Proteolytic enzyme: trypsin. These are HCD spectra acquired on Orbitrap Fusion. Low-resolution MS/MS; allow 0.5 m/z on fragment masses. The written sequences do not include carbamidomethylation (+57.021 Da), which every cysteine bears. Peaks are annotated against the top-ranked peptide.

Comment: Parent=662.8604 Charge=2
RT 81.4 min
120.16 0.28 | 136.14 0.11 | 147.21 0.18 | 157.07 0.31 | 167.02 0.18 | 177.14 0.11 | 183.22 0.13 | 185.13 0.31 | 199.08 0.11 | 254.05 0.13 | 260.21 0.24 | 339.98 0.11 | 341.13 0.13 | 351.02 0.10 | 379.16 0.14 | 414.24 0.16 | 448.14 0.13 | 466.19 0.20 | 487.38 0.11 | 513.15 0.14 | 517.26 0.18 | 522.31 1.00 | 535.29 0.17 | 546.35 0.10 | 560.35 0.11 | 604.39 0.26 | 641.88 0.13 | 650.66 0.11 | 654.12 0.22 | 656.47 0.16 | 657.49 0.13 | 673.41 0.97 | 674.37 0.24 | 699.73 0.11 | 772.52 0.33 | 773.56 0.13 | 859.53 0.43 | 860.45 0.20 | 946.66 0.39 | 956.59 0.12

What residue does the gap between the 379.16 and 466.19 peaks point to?
The residue matching the gap of 87.03 is serine (S), residue mass 87.03.

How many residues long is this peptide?
Residue count: 13.

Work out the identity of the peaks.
[(147.21, "y(1) +K"), (260.21, "y(2) +L"), (487.38, "y(4) +NL"), (673.41, "y(6) +GE"), (772.52, "y(7) +V"), (859.53, "y(8) +S"), (946.66, "y(9) +S"), (522.31, "y(10) 2+ +P"), (379.16, "b(4)"), (466.19, "b(5) +S"), (535.29, "b(6)-H2O"), (654.12, "p-H2O 2+"), (674.37, "y(6) M+1"), (773.56, "y(7) M+1"), (860.45, "y(8) M+1")]

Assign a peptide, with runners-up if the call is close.
#1 [Gln->pyro-Glu]-QGLPSSVGENLLK	99%

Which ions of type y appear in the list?
y1, y2, y4, y6, y7, y8, y9 and y10.

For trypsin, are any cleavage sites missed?
No missed cleavages.

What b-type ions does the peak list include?
b4 and b5.